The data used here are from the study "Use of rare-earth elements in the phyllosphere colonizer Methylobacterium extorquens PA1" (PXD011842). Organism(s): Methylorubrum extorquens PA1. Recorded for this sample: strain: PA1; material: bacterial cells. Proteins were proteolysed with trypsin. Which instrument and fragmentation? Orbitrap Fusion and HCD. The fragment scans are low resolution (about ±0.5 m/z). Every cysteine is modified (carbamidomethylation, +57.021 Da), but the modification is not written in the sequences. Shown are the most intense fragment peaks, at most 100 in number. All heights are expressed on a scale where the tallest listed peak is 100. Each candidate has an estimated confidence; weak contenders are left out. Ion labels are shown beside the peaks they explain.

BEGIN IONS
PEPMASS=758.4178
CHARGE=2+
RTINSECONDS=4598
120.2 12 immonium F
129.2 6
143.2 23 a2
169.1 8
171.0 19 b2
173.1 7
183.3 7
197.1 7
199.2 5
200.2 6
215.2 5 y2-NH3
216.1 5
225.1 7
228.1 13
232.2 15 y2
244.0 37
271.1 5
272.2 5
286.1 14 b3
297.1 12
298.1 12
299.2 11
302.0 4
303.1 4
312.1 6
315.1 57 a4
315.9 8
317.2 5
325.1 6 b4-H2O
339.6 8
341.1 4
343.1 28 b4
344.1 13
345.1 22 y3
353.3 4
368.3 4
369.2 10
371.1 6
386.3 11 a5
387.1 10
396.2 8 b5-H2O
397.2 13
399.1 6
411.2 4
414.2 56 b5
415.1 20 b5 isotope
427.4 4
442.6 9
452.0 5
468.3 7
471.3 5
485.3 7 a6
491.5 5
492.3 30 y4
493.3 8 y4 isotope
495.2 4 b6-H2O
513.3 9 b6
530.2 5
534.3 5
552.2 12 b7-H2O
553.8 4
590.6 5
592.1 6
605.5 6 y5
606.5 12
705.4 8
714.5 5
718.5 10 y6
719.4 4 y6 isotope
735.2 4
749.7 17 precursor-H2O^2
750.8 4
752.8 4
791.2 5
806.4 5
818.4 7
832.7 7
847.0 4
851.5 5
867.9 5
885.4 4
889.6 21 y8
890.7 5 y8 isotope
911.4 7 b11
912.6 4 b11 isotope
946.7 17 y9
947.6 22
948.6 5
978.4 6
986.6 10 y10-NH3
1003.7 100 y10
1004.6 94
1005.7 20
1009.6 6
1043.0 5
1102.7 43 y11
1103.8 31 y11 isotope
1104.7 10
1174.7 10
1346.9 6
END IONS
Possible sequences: {"AVDGAVGGGNLLFLGR": "very high"}
Modified residues: none | Calculated monoisotopic mass: 1514.8205 Da | Cleavages seen: 12 of 15 | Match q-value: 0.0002 | Protein: Formylmethanofuran--tetrahydromethanopterin formyltransferase (ffsA, A0ABF7PFI7) | Residues the ladder does not order: A1-V2, G9-N10, G15-R16